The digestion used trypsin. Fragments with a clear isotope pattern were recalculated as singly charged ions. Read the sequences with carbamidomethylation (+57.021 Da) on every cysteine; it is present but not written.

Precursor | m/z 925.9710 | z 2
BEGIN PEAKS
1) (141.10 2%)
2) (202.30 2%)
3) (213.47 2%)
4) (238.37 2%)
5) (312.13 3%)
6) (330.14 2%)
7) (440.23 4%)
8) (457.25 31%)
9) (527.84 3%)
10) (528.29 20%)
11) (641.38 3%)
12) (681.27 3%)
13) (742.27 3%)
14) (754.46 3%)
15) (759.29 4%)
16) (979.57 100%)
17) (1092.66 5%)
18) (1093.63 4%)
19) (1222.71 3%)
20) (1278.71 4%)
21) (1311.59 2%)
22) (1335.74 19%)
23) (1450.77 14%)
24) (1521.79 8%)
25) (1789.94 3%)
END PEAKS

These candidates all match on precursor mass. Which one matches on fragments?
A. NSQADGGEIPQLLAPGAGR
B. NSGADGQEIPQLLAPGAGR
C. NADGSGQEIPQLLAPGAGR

Candidate A, NSQADGGEIPQLLAPGAGR. Matching b and y ions: 12 for A, 9 for B and 7 for C.

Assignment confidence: very high, 99%
Explained peaks: 312.13 is b3-H2O, 330.14 is b3, 440.23 is y5-NH3, 457.25 is y5, 528.29 is y6, 641.38 is y7, 742.27 is b8-NH3, 754.46 is y8, 759.29 is b8, 979.57 is y10, 1092.66 is y11, 1278.71 is y13, 1335.74 is y14, 1450.77 is y15, 1521.79 is y16